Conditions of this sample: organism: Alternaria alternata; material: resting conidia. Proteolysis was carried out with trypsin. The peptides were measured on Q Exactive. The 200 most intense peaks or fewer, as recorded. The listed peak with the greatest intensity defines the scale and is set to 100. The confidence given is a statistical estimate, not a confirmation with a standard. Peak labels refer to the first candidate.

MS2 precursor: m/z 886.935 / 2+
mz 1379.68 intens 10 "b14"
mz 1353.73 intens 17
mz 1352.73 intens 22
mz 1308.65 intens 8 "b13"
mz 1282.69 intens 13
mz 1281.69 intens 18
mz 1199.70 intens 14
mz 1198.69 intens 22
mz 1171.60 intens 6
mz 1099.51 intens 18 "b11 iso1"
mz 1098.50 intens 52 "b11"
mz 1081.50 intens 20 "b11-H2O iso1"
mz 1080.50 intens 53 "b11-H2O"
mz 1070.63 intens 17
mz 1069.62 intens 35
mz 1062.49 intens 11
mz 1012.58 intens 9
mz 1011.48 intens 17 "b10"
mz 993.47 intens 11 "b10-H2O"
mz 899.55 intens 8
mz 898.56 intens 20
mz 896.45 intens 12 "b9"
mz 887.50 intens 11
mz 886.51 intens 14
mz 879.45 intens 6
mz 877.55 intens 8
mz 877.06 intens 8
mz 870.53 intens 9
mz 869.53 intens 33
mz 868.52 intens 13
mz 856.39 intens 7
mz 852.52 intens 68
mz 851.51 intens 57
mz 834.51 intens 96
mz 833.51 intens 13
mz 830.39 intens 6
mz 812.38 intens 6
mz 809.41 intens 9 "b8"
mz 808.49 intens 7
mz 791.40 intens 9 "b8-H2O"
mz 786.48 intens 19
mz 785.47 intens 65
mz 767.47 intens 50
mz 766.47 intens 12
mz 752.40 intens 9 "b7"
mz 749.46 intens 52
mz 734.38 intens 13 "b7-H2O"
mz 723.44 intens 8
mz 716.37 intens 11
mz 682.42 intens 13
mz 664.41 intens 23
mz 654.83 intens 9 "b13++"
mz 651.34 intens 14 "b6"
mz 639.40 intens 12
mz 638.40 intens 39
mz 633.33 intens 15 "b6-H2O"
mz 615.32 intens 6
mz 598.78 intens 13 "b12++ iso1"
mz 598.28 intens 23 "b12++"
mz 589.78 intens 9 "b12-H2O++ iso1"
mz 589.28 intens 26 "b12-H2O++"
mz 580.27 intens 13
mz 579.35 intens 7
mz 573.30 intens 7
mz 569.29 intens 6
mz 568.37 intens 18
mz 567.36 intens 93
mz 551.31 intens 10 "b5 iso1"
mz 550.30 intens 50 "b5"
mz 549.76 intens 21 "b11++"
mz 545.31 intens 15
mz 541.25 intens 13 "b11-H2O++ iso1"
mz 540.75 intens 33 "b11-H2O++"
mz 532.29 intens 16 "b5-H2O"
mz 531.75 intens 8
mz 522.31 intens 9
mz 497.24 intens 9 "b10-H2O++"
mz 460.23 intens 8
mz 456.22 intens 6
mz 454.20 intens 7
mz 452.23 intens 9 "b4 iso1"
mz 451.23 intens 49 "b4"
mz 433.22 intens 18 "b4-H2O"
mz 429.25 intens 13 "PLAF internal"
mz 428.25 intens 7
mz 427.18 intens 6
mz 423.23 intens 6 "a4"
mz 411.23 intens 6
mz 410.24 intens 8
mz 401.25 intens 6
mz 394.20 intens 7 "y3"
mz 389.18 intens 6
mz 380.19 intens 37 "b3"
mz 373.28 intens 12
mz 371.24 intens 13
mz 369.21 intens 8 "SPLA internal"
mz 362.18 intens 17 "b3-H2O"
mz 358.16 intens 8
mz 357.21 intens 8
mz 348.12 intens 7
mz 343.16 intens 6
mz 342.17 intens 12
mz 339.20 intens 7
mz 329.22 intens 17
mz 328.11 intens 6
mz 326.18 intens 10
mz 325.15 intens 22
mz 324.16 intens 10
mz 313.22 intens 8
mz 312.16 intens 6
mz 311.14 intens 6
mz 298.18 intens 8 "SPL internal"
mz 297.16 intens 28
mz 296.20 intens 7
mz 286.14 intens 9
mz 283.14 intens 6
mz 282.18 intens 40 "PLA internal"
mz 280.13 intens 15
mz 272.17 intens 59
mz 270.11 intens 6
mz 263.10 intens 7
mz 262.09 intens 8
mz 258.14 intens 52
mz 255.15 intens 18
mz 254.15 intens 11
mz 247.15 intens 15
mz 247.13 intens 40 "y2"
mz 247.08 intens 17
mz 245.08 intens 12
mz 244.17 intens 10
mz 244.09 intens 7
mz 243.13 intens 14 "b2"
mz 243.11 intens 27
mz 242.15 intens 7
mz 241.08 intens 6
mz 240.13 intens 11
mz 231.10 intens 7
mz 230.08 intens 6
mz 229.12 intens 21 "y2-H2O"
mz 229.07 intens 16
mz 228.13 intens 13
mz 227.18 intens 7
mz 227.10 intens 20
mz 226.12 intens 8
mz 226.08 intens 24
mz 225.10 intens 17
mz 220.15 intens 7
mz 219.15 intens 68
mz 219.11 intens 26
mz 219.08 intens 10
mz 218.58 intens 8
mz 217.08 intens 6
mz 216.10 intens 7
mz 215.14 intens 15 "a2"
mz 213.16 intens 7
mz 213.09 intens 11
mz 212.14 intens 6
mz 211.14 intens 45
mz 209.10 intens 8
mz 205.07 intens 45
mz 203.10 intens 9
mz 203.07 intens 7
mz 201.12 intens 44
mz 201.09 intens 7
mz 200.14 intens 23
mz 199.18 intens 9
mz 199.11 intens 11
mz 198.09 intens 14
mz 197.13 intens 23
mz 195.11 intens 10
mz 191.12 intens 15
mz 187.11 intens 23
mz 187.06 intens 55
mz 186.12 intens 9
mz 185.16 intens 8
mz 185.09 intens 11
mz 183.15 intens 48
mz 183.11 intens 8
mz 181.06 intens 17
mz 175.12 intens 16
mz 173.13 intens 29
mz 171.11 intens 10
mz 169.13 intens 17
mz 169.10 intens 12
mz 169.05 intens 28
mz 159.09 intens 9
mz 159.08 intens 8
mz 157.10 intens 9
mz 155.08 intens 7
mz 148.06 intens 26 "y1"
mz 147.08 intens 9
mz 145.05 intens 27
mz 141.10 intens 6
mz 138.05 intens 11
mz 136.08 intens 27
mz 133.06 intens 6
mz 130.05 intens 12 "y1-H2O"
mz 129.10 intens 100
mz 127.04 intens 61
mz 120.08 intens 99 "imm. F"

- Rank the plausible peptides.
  {"ELHAVTTGSDSPLAFVE": "99%"}

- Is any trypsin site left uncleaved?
  Missed cleavages: none.

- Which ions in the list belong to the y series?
  y1, y2 and y3.

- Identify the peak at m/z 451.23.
  The identity of the m/z 451.23 peak is b4: the first 4 residues (ELHA), charge 1+.